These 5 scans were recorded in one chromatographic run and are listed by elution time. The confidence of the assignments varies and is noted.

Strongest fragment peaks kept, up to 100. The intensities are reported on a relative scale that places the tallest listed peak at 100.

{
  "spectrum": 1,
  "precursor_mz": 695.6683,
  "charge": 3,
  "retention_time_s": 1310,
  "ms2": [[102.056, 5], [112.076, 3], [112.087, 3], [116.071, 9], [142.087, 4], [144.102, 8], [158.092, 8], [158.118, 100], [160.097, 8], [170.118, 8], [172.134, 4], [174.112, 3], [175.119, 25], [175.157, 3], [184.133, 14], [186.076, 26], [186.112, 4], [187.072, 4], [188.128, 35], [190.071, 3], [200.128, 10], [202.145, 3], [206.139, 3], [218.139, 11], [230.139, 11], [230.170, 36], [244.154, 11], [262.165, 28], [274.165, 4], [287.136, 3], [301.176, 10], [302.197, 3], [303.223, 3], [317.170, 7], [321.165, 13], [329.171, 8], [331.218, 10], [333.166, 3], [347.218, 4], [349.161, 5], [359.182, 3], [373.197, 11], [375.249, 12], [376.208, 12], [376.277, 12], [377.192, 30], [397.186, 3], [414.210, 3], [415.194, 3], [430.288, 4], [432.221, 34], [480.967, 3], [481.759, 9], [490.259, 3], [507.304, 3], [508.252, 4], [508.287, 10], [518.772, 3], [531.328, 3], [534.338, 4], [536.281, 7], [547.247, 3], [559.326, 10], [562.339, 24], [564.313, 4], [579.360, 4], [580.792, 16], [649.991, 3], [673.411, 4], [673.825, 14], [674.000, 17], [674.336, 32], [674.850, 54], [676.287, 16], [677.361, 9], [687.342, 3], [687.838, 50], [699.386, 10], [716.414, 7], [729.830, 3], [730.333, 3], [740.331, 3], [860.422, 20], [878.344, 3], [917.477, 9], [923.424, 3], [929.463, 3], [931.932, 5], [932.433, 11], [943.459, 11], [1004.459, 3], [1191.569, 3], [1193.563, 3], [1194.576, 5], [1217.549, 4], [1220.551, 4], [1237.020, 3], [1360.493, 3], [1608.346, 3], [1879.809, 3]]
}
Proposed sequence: (+229.16)-TVEDADM(+15.99)DREDGEK(+229.16) at M+1 (80%)
Marked peaks:
mz,ion
102.06,immonium E
112.09,immonium R-NH3
230.17,intact tag
244.15,y_2-H2O++
303.22,a_1
331.22,b_1
376.28,y_1
430.29,b_2
481.76,y_6++
531.33,a_3
559.33,b_3
562.34,y_3
674.00,p-CH4SO+++
674.34,p-CH4SO+++ isotope
677.36,y_4
860.42,b_6
943.46,b_7-CH4SO

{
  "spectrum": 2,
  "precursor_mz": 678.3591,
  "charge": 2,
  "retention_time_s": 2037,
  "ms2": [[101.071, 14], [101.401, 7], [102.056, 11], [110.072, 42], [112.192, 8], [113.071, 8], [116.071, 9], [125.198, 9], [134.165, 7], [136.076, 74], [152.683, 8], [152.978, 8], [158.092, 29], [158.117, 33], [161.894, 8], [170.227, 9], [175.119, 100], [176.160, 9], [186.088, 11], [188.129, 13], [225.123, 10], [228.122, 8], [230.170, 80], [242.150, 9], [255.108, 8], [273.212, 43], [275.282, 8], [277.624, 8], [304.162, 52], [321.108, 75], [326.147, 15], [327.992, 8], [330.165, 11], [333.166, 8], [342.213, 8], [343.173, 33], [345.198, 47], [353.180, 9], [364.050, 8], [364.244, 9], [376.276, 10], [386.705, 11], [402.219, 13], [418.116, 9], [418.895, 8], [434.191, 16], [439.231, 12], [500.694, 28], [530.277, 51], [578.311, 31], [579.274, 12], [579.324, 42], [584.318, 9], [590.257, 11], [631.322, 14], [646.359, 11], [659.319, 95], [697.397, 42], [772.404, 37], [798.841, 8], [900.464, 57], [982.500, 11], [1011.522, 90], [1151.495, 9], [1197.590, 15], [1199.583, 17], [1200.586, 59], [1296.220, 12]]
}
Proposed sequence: (+229.16)-DGQELQIAD(-18.01)R (90%)
Theoretical neutral mass: 1354.7044 Da; Mass error: -0.5 ppm; Explained intensity: 47%; Cleavages seen: 8 of 9
Marked peaks:
mz,ion
101.07,immonium Q
102.06,immonium E
158.09,y_1-NH3
175.12,y_1
230.17,intact tag
255.11,y_2-NH3
326.15,y_3-NH3
343.17,y_3
345.20,b_1
402.22,b_2
439.23,y_4-NH3
530.28,b_3
584.32,y_5
631.32,a_4
659.32,b_4
697.40,y_6
772.40,b_5
900.46,b_6
1011.52,y_9

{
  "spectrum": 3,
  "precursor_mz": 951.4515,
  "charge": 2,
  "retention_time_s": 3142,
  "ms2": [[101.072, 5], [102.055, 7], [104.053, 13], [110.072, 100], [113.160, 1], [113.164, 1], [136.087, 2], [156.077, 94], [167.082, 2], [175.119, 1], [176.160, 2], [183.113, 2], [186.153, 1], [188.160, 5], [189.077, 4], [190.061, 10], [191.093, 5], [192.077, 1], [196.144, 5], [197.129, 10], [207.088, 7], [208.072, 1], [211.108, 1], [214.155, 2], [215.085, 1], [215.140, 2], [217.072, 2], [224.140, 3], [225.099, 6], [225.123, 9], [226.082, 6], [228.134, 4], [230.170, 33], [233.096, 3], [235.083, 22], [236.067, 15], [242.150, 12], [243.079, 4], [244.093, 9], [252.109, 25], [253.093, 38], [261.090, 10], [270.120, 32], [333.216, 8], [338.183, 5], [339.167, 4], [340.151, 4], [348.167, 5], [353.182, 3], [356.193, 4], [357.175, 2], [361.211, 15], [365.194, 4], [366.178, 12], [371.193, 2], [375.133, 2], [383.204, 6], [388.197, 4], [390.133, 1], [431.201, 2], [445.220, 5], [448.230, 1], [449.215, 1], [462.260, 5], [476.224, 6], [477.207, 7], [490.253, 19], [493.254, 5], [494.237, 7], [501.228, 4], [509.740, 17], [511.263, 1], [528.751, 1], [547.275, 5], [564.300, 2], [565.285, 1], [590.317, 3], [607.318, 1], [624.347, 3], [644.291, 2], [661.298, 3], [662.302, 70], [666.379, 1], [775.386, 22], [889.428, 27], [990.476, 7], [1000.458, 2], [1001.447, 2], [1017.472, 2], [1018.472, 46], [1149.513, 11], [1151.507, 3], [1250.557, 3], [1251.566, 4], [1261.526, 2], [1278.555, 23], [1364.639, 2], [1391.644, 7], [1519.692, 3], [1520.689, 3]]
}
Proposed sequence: (+229.16)-MEGDLNEMEIQLNH (99%)
Theoretical neutral mass: 1900.8862 Da; Mass error: +1.2 ppm; Explained intensity: 78%; Cleavages seen: 13 of 13
Marked peaks:
mz,ion
101.07,immonium Q
102.06,immonium E
104.05,immonium M
110.07,immonium H
156.08,y_1
214.16,int IQ-CO
226.08,int NE-H2O
228.13,int LN
230.17,intact tag
233.10,int EM-CO
242.15,int IQ
243.08,int EM-H2O
244.09,int NE
252.11,y_2-H2O
253.09,y_2-NH3
261.09,int EM
270.12,y_2
333.22,a_1
339.17,int LNE-H2O
353.18,int EIQ-H2O
356.19,int QLN
357.18,int LNE
361.21,b_1
365.19,y_3-H2O
366.18,y_3-NH3
371.19,int EIQ
375.13,int NEM
383.20,y_3
390.13,int EME
462.26,a_2
490.25,b_2
493.25,y_4-H2O
494.24,y_4-NH3
511.26,y_4
547.28,b_3
607.32,y_5-NH3
624.35,y_5
644.29,b_4-H2O
662.30,b_4
775.39,b_5
889.43,b_6
990.48,a_7
1000.46,b_7-H2O
1001.45,b_7-NH3
1018.47,b_7
1149.51,b_8
1250.56,a_9
1251.57,a_9 isotope
1261.53,b_9-NH3
1278.56,b_9
1391.64,b_10
1519.69,b_11
1520.69,b_11 isotope

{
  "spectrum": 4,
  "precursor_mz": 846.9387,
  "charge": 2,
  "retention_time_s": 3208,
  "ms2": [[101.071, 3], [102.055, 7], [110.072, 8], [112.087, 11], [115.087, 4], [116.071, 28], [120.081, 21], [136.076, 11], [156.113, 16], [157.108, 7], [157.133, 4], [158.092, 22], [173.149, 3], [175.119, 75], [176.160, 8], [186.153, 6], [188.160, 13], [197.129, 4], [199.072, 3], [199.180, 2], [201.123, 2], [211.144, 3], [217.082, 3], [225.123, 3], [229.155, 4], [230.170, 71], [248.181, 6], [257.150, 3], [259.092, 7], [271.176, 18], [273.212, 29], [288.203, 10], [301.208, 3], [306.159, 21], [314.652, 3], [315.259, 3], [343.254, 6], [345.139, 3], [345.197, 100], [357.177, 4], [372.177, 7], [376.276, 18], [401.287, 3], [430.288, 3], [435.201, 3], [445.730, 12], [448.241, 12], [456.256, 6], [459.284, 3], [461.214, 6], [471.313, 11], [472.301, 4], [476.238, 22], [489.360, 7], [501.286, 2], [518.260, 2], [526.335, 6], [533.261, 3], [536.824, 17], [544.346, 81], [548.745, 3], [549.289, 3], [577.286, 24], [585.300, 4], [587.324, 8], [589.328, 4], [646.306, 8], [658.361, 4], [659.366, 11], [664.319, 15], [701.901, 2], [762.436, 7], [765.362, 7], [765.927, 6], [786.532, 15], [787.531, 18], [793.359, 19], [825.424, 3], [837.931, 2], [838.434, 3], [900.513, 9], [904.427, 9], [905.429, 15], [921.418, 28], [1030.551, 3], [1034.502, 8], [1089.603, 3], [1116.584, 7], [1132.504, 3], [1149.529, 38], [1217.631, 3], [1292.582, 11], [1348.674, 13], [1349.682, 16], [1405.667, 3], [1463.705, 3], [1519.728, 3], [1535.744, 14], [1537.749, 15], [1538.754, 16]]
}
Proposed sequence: (+229.16)-DMTSEQLDE(+14.02)ILR (90%)
Theoretical neutral mass: 1691.8603 Da; Mass error: +1.5 ppm; Explained intensity: 61%; Cleavages seen: 11 of 11
Marked peaks:
mz,ion
101.07,immonium Q
102.06,immonium E
112.09,immonium R-NH3
157.11,y_1-H2O
158.09,y_1-NH3
175.12,y_1
199.07,int SE-H2O
217.08,int SE
229.16,int E(+14.02)I-CO
230.17,intact tag
257.15,int E(+14.02)I
259.09,int DE(+14.02)
271.18,y_2-NH3
288.20,y_2
345.14,int SEQ
345.20,b_1
357.18,int QLD
372.18,int LDE(+14.02)
401.29,y_3
448.24,a_2
476.24,b_2
526.34,y_4-H2O
544.35,y_4
549.29,a_3
577.29,b_3
646.31,b_4-H2O
659.37,y_5
664.32,b_4
765.36,a_5
793.36,b_5
837.93,p-H2O++
838.43,p-H2O++ isotope
900.51,y_7
921.42,b_6
1034.50,b_7
1116.58,y_9
1132.50,b_8-NH3
1149.53,b_8
1217.63,y_10
1292.58,b_9
1348.67,y_11
1349.68,y_11 isotope
1405.67,b_10

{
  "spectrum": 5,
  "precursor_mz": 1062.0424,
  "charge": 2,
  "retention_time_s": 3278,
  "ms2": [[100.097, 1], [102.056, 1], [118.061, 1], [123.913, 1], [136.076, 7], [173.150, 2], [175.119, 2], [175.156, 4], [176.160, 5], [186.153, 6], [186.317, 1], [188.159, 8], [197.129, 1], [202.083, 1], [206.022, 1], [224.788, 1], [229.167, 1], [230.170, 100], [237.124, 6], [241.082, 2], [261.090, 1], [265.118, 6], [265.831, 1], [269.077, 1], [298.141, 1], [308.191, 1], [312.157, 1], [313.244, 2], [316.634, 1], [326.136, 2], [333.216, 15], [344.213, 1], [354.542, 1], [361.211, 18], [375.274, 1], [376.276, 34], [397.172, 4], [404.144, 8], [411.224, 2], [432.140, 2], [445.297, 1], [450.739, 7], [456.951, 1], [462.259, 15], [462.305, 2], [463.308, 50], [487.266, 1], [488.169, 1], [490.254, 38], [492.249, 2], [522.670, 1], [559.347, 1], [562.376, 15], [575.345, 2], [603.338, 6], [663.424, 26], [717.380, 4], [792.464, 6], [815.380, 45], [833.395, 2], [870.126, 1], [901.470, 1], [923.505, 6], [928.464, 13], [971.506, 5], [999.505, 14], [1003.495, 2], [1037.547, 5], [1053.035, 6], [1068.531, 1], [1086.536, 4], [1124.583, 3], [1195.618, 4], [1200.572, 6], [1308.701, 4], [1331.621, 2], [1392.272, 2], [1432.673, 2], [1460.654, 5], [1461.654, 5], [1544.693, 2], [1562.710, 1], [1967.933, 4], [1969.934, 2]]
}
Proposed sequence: (+229.16)-MEID(-18.01)DLASNMETVSK(+229.16) (45%); (+229.16)-MEIDD(-18.01)LASNMETVSK(+229.16) (45%)
Marked peaks, assuming the first:
mz,ion
102.06,immonium E
202.08,int SN
230.17,intact tag
261.09,int ME
326.14,int ID(-18.01)D
333.22,a_1
361.21,b_1
376.28,y_1
397.17,int D(-18.01)DLA
445.30,y_2-H2O
462.26,a_2
463.31,y_2
490.25,b_2
562.38,y_3
575.35,a_3
603.34,b_3
663.42,y_4
792.46,y_5
815.38,b_5
923.51,y_6
928.46,b_6
971.51,a_7
999.51,b_7
1037.55,y_7
1053.04,p-H2O++
1068.53,b_8-H2O
1086.54,b_8
1124.58,y_8
1195.62,y_9
1200.57,b_9
1308.70,y_10
1331.62,b_10
1432.67,a_11
1460.65,b_11
1461.65,b_11 isotope
1544.69,b_12-NH3

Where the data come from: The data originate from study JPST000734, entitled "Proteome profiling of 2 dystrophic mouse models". Sample source (organism): Mus musculus. The digest was prepared with trypsin. MS/MS on Q Exactive, fragmentation by HCD.